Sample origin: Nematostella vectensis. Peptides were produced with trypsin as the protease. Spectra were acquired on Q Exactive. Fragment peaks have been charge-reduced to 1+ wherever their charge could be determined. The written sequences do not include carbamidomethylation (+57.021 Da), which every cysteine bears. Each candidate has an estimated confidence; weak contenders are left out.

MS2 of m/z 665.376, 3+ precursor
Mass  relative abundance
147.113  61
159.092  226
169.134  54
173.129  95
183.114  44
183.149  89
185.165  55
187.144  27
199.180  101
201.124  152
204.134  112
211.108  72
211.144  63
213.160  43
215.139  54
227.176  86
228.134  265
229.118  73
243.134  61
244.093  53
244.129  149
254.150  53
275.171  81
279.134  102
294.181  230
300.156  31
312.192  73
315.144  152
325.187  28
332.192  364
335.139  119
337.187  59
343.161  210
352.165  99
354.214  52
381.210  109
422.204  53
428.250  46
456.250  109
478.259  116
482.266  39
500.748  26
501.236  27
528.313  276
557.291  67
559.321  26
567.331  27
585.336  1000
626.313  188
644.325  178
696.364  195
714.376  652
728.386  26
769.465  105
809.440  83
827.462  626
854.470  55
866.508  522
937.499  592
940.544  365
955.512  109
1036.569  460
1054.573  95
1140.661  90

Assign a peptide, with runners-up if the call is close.
VQDITSPITVLLEGPVGAGK [firm]

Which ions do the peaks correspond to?
y(1) 147.113
TV-CO internal 173.129
TV-H2O internal 183.114
PI-CO internal 183.149
VL-CO internal 185.165
IT-CO internal 187.144
LL-CO internal 199.180
TV internal 201.124
y(2) 204.134
b(2)-NH3 211.108
PI internal 211.144
VL internal 213.160
IT internal 215.139
LL internal 227.176
b(2) 228.134
DI internal 229.118
LE internal 243.134
QD internal 244.093
GPV internal 254.150
y(3) 275.171
PIT-H2O internal 294.181
LEG internal 300.156
PIT internal 312.192
PVGA internal 325.187
y(4) 332.192
b(3) 343.161
a(4) 428.250
b(4) 456.250
y(6) 528.313
b(5) 557.291
y(7) 585.336
b(6)-H2O 626.313
b(6) 644.325
y(8)-H2O 696.364
y(8) 714.376
y(9) 827.462
b(9)-H2O 937.499
y(10) 940.544
b(9) 955.512
b(10)-H2O 1036.569
b(10) 1054.573
y(12) 1140.661

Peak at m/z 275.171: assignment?
m/z 275.171 is y(3): the last 3 residues (AGK), charge 1+.

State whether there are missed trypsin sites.
None present.

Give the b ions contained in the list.
b2, b3, b4, b5, b6, b9 and b10.

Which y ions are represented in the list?
y1, y2, y3, y4, y6, y7, y8, y9, y10 and y12.